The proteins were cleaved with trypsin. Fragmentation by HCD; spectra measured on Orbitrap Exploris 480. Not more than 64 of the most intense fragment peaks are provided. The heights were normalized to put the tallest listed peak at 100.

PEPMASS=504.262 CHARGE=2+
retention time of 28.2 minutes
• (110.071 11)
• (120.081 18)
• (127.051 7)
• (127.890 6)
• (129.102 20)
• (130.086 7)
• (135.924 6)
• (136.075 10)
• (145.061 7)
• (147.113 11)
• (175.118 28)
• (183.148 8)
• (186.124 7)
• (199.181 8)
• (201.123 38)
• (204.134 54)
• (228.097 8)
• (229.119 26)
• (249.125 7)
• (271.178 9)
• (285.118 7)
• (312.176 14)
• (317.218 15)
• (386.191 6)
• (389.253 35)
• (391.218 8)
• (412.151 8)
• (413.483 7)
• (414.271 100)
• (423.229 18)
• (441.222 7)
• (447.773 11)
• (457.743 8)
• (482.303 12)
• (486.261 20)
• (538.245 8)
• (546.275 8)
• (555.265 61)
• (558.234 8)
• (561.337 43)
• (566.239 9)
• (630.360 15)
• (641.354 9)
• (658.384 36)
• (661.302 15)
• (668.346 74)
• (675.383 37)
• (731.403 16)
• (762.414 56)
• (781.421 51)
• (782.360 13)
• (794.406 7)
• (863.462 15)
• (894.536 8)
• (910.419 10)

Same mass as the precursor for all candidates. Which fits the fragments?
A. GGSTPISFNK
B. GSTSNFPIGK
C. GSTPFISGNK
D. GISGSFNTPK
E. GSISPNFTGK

It is B, GSTSNFPIGK. Match counts for b and y ions: 1 for A, 9 for B, 4 for C, 1 for D and 4 for E.

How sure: secure, 99%
Annotation:
120.081 imm(F)
127.051 b2-18
129.102 y1-18
130.086 y1-17
145.061 b2
147.113 y1
186.124 y2-18
204.134 y2
228.097 b3-18
317.218 y3
414.271 y4
423.229 y8-18^2
561.337 y5
675.383 y6
762.414 y7
863.462 y8